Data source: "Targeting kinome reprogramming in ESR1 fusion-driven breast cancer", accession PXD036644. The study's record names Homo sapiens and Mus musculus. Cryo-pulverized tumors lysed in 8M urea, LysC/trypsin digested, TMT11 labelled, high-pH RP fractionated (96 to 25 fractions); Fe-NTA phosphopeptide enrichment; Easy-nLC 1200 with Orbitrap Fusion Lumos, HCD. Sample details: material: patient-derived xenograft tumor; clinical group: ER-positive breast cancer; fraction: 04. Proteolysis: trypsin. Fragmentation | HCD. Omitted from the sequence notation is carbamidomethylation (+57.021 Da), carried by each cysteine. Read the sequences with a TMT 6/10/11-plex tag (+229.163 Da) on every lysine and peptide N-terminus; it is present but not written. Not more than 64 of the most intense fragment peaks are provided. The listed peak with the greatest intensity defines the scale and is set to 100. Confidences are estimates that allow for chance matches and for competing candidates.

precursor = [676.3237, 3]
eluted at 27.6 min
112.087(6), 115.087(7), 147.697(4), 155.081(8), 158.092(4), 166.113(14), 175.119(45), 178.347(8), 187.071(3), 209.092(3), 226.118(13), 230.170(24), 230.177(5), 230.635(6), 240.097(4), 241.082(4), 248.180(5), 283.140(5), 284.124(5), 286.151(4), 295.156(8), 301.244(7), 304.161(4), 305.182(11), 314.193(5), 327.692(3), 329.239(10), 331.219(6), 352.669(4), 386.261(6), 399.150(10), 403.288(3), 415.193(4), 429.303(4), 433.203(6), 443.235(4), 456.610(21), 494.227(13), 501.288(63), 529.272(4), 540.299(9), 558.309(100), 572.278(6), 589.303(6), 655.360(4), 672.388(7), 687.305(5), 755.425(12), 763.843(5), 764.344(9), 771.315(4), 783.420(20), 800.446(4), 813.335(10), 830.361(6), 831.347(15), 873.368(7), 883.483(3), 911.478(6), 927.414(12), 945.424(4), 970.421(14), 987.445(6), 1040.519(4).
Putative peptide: VGDGPQQEPGEDEERR
Estimated confidence: secure
Chemical formula: C79[13C]4H132N25[15N]O33 | Monoisotopic mass: 2025.9555 Da | Intensity explained: 76% | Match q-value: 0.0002 | Species: Homo sapiens | Measured neutral mass: 2025.949 Da
Fragment ions: 175.119 [y1+] | 331.219 [y2+] | 166.113 [y2++] | 230.635 [y3++] | 589.303 [y4+] | 295.156 [y4++] | 352.669 [y5++] | 987.445 [y8+] | 494.227 [y8++] | 763.843 [y13++] | 329.239 [b1+] | 386.261 [b2+] | 501.288 [b3+] | 558.309 [b4+] | 655.360 [b5+] | 783.420 [b6+] | 911.478 [b7+] | 1040.519 [b8+] | 158.092 [y1-NH3+] | 314.193 [y2-NH3+] | 443.235 [y3-NH3+] | 572.278 [y4-NH3+] | 286.151 [y4-H2O++] | 687.305 [y5-NH3+] | 873.368 [y7-NH3+] | 970.421 [y8-NH3+] | 540.299 [b4-H2O+] | 301.244 [a1+] | 755.425 [a6+] | 883.483 [a7+] | 155.081 [internal-GP] | 187.071 [internal-GE] | 226.118 [internal-PQ] | 283.140 [internal-GPQ] | 284.124 [internal-EPG] | 399.150 [internal-PGED] | 415.193 [internal-EER] | 112.087 [imm(R-NH3)] | 230.170 [intact tag] | 764.344 [y13++ isotope]